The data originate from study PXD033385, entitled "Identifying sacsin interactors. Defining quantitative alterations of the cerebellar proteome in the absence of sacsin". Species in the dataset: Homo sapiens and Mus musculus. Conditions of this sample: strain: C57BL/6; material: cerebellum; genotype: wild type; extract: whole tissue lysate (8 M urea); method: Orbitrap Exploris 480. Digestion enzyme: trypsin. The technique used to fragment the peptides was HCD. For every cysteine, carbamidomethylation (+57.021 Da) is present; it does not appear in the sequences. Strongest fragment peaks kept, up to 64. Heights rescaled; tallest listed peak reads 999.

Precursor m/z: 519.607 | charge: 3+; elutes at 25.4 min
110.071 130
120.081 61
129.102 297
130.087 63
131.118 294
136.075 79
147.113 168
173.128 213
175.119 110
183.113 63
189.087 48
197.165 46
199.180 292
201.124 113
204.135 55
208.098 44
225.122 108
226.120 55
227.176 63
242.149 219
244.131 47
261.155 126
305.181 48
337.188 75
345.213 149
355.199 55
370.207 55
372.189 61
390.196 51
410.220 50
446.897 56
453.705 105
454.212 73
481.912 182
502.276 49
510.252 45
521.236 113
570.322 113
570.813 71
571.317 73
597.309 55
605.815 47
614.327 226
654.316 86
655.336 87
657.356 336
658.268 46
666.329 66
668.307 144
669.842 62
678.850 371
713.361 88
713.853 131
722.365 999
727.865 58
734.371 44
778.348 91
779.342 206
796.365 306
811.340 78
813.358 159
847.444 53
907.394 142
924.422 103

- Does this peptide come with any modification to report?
  No, none to report.

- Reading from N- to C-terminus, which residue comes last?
  Arginine (R).

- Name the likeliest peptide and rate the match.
  LSESHRLHQFFR
Conf.: 99%
Not ruled out: -

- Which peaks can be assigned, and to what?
  H immonium at 110.071 | F immonium at 120.081 | a(2) at 173.128 | y(1) at 175.119 | b(2)-H2O at 183.113 | b(2) at 201.124 | y(11)(3+) at 481.912 | y(7)(2+) at 502.276 | y(8)(2+) at 570.813 | y(8)(2+) M+1 at 571.317 | y(4) at 597.309 | y(9)-NH3(2+) at 605.815 | y(9)(2+) at 614.327 | y(10)-H2O(2+) at 669.842 | y(10)(2+) at 678.850 | y(11)-H2O(2+) at 713.361 | y(11)-NH3(2+) at 713.853 | y(11)(2+) at 722.365 | y(5) at 734.371 | y(6) at 847.444